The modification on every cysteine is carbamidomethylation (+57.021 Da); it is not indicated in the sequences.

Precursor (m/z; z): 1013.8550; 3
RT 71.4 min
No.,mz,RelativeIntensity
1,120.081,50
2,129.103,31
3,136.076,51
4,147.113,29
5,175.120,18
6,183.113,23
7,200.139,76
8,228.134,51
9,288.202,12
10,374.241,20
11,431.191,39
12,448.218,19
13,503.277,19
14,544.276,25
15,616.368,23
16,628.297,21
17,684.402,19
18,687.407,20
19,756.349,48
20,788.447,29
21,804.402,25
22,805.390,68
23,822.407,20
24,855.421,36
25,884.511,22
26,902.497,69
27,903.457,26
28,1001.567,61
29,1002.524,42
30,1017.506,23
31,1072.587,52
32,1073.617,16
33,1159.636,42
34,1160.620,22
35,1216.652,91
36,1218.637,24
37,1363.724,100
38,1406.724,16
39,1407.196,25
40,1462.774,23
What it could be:
1. QVYGLNFPSKEDAQVFGSAVNTALENLK 99%
Modified residues: none; Chemical formula: C136H211N35O44; Monoisotopic mass: 3038.5349 Da; Backbone bonds with an ion: 16 of 27; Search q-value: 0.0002; Neutral mass: 3038.543 Da; Residues whose order the peaks leave open: Q1-V2, Y3-G4, L5-F7, P8-Q14, N26-L27
Matched peaks: y1 = 147.113, y3 = 374.241, y4 = 503.277, y5 = 616.368, y6 = 687.407, y7 = 788.447, y8 = 902.497, y9 = 1001.567, y10 = 1072.587, y11 = 1159.636, y12 = 1216.652, y13 = 1363.724, y14 = 1462.774, y26++ = 1406.724, b2 = 228.134, b4 = 448.218, b7 = 822.407, y1-H2O = 129.103, b4-NH3 = 431.191, b5-NH3 = 544.276, b7-H2O = 804.402, b7-NH3 = 805.390, b16-H2O++ = 903.457, a2 = 200.139, internal PSKEDA = 628.297, F immonium = 120.081, Y immonium = 136.076

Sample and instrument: Proteins were digested with trypsin. The technique used to fragment the peptides was HCD.